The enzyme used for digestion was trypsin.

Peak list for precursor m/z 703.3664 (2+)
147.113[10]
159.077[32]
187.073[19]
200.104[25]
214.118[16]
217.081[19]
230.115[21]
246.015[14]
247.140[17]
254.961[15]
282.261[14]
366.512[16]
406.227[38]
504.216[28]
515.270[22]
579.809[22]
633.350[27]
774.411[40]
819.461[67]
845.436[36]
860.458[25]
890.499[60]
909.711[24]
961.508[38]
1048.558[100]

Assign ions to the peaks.
y1 147.11, b2 159.08, AQ internal 200.10, b3 230.12, y4 406.23, y12-H2O++ 579.81, y6 633.35, y8 819.46, y9 890.50, y11 1048.56

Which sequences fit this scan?
1. SAAQSAASVVQTGTK | very strong

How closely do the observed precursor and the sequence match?
Compared with the calculated m/z (703.3677), the error amounts to -1.9 ppm.

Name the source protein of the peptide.
Probable ADP-ribosylation factor GTPase-activating protein AGD6 (AGD6, Q9M354), residues 267 to 281 (not unique: other genes encoding it, 4).